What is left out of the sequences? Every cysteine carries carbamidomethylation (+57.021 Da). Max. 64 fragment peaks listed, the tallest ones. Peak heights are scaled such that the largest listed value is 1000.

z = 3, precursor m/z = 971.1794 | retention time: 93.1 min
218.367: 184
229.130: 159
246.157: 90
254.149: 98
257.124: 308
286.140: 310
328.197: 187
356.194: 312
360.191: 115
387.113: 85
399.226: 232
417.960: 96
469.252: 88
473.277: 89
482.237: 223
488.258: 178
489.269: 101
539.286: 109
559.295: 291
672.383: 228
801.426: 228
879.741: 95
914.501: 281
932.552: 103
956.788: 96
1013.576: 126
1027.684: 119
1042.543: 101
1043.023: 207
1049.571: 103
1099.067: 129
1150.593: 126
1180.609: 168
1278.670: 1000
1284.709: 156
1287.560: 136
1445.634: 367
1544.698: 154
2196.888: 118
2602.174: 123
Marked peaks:
1278.670	y24++
356.194	b5
257.124	NAA internal
559.295	y6
914.501	y9
672.383	y7
801.426	y8
328.197	a5
488.258	y5
1180.609	y22++
229.130	y2-NH3
1284.709	y13
1099.067	y21++
1013.576	y10
360.191	PVY internal
1042.543	y20++
246.157	y2
473.277	PVYL internal
Putative peptide: VGAGAPVYLAAVMEYLAAEVLELAGNAAR + a sodium ion in place of a proton (+21.982 Da) (site open) - weak, 40%

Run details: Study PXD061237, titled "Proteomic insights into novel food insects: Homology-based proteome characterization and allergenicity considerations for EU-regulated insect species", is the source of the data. Conditions of this sample: material: dried whole insect powder. Proteins were proteolysed with trypsin. Instrument | Q Exactive HF.